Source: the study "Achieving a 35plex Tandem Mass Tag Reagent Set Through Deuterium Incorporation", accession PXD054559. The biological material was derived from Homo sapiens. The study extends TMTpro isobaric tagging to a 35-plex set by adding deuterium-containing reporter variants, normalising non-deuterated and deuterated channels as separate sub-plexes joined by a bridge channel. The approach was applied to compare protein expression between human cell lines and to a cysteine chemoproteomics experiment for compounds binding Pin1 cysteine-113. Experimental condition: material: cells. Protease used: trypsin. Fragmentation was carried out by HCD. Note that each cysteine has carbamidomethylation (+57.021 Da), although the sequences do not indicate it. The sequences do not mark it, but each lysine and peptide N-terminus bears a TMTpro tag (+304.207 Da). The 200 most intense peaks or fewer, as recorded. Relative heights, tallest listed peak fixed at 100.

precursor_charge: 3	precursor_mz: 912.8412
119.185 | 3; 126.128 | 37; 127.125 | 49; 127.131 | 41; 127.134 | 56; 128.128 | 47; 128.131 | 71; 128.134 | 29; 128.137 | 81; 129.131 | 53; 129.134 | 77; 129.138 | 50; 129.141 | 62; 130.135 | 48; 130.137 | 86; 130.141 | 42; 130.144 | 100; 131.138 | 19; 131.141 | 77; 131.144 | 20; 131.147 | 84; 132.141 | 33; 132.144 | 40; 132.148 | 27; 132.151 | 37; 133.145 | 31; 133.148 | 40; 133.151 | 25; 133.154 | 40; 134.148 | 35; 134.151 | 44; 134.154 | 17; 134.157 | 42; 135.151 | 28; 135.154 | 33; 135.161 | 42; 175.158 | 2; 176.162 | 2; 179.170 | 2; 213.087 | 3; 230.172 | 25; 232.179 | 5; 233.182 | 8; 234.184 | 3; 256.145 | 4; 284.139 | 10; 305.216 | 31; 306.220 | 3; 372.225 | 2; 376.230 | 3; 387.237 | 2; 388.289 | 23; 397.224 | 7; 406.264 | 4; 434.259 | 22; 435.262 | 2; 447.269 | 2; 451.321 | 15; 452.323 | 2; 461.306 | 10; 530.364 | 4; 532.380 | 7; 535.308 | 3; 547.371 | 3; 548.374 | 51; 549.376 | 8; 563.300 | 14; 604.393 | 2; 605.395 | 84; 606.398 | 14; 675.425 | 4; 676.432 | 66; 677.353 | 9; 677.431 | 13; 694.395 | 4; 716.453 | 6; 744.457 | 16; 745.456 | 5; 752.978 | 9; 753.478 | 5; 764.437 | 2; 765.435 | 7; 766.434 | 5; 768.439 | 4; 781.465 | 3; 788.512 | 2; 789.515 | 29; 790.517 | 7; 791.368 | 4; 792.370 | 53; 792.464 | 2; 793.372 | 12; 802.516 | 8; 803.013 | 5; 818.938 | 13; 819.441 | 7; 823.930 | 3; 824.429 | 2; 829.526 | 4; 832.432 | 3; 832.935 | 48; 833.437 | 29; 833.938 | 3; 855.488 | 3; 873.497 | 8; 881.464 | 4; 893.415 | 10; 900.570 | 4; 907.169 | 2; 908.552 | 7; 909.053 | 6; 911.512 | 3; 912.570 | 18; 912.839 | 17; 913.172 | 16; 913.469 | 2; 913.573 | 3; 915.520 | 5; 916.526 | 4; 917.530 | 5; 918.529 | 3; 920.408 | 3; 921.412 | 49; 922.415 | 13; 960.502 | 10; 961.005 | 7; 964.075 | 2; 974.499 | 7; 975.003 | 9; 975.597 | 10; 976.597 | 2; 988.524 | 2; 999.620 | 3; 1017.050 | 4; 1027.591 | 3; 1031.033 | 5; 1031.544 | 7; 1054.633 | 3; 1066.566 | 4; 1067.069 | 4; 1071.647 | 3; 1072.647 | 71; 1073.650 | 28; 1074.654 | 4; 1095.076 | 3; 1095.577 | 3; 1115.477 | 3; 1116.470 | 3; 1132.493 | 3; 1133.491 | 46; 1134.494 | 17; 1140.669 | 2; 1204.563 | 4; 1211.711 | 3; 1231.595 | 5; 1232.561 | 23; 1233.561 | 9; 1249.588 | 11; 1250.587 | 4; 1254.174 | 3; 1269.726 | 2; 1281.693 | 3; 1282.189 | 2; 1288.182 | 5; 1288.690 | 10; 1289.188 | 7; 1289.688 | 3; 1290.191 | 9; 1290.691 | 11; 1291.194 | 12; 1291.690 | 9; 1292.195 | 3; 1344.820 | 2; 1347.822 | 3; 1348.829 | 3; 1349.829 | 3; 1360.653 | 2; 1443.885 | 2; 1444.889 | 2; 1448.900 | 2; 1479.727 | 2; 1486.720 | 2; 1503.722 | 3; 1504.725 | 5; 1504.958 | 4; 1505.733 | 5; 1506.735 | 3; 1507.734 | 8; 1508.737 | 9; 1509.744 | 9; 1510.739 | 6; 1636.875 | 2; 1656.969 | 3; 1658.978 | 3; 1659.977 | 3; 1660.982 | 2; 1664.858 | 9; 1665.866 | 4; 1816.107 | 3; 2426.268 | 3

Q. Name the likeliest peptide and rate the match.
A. EENDEPDVKPWLAGPK, 99%

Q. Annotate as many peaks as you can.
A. 130.144 tag reporter, 130.137 tag reporter, 605.395 y3, 131.147 tag reporter, 128.137 tag reporter, 131.141 tag reporter, 129.134 tag reporter, 128.131 tag reporter, 1072.647 y7, 676.432 y4, 129.141 tag reporter, 127.134 tag reporter, 792.370 b4, 129.131 tag reporter, 548.374 y2, 129.138 tag reporter, 127.125 tag reporter, 921.412 b5, 130.135 tag reporter, 832.935 b9^2, 128.128 tag reporter, 1133.491 b7, 134.151 tag reporter, 130.141 tag reporter, 135.161 tag reporter, 134.157 tag reporter, 127.131 tag reporter, 133.148 tag reporter, 132.144 tag reporter, 133.154 tag reporter, 132.151 tag reporter, 126.128 tag reporter, 134.148 tag reporter, 135.154 tag reporter, 132.141 tag reporter, 305.216 cleaved tag, 133.145 tag reporter, 833.437 b9^2 13C, 128.134 tag reporter, 789.515 y5, 1073.650 y7 13C, 135.151 tag reporter, 132.148 tag reporter, 133.151 tag reporter, 1232.561 b8, 434.259 b1, 131.144 tag reporter, 131.138 tag reporter, 134.154 tag reporter, 1134.494 b7 13C, 912.839 prec^3, 913.172 prec^3 13C, 744.457 int(PDVK), 451.321 y1, 606.398 y3 13C, 563.300 b2, 922.415 b5 13C, 677.431 y4 13C, 793.372 b4 13C, 893.415 a5, 284.139 int(PW), 975.597 y6, 975.003 b11^2 13C, 752.978 y8^2, 1233.561 b8 13C, 1664.858 b9, 549.376 y2 13C, 802.516 y9^2, 532.380 int(VK), 908.552 y11^2, 790.517 y5 13C, 974.499 b11^2, 397.224 int(PWL), 909.053 y11^2 13C, 753.478 y8^2 13C, 745.456 int(PDVK) 13C, 803.013 y9^2 13C, 1074.654 y7 13C2, 1665.866 b9 13C, 1204.563 a8, 256.145 int(PW-28), 406.264 a1, 881.464 b10^2, 1066.566 b13^2, 1067.069 b13^2 13C, 530.364 y2-18, 829.526 int(KPWL), 1504.958 y8, 213.087 int(PD), 833.938 b9^2 13C2, 535.308 a2, 1115.477 b7-18, 306.220 cleaved tag 13C, 1116.470 b7-18 13C, 823.930 b9-18^2, 1027.591 int(PDVKPW), 1816.107 y11, 1095.076 b14^2, 1095.577 b14^2 13C, 435.262 b1 13C, 976.597 y6 13C, 452.323 y1 13C, 824.429 b9-18^2 13C, 1636.875 a9, 964.075 y12-18^2, 907.169 prec-17^3

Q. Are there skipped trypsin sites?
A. Missed sites: 0.

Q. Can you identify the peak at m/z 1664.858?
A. The signal at m/z 1664.858 is annotated b9: the first 9 residues (EENDEPDVK), charge 1+.

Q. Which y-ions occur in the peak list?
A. y1, y2, y3, y4, y5, y6, y7, y8, y9 and y11.